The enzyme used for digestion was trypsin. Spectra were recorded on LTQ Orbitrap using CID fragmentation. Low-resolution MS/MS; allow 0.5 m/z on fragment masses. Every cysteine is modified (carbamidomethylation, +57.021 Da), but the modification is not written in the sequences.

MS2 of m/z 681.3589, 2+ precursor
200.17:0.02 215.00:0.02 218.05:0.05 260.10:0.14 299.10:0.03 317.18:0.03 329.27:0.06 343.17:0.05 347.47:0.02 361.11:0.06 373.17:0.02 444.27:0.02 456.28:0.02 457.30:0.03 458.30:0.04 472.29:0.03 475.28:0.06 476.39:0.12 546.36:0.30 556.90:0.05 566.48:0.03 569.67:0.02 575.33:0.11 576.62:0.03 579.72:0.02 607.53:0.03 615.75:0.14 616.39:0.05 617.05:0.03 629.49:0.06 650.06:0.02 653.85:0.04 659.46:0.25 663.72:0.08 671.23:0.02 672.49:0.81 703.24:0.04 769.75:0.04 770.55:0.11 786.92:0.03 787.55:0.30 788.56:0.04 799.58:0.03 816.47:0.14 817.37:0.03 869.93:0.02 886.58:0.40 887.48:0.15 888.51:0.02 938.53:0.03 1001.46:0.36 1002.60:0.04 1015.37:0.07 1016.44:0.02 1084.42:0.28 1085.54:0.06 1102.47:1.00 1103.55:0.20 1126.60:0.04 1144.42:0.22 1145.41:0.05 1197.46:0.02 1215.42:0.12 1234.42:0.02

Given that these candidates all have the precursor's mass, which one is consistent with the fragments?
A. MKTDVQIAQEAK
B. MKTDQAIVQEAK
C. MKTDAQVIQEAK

The answer is A. Counting the matched b and y ions gives 20 for A, 16 for B and 15 for C.

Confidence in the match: 0.99
Peak annotations:
218.05: y2
475.28: y4
546.36: y5
659.46: y6
787.55: y7
886.58: y8
1001.46: y9
1102.47: y10
615.75: y11²⁺
260.10: b2
361.11: b3
476.39: b4
575.33: b5
703.24: b6
816.47: b7
1015.37: b9
1144.42: b10
1215.42: b11
200.17: y2-H2O
329.27: y3-H2O
457.30: y4-H2O
770.55: y7-NH3
343.17: b3-H2O
1126.60: b10-H2O
672.49: prec-H2O²⁺
788.56: y7 iso1
817.37: b7 iso1
1002.60: y9 iso1
1016.44: b9 iso1
1103.55: y10 iso1
1145.41: b10 iso1